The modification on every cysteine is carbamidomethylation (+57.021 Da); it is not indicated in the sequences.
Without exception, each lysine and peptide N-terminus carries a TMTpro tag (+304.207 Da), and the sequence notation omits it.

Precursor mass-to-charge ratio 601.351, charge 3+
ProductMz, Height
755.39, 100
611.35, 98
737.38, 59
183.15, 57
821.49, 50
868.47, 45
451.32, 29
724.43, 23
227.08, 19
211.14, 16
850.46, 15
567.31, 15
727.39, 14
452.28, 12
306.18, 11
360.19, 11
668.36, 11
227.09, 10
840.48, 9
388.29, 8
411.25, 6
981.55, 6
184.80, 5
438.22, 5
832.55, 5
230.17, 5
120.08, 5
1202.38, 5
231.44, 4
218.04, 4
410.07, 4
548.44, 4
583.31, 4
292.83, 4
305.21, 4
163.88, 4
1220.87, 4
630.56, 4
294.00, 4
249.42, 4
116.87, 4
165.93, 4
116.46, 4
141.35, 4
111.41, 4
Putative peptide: FDTSILPICK (confidence 0.99)
PTMs: only the fixed ones
Molecular formula: C70[13C]14H138N14[15N]4O22S
Bonds covered: 9 of 9
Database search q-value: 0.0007
Neutral mass: 1801.031 Da
Residues the ladder does not order: none
Assignments:
120.08 imm(F)
183.15 int LP-CO
211.14 int LP
305.21 intact tag
306.18 y2^2
411.25 y4^2
451.32 y1
452.28 b1
567.31 b2
611.35 y2
668.36 b3
724.43 y3
727.39 a4
737.38 b4-H2O
755.39 b4
821.49 y4
840.48 a5
850.46 b5-H2O
868.47 b5
981.55 b6

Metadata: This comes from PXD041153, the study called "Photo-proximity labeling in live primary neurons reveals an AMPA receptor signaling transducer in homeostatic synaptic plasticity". The biological material was derived from Rattus norvegicus. Photo-proximity labeling with antibody-conjugated flavin photocatalysts was used in live primary rat neurons to biotinylate and recover proteins near the GluA1 subunit of AMPA receptors. Enriched proteins were quantified by TMT multiplexed proteomics to find interactors, leading to a calcium sensor involved in homeostatic plasticity. Conditions of this sample: material: primary neurons. enzyme=trypsin. Instrument for these spectra: Orbitrap Exploris 480. Processing: isotope clusters collapsed and converted to charge 1; other peaks left as measured.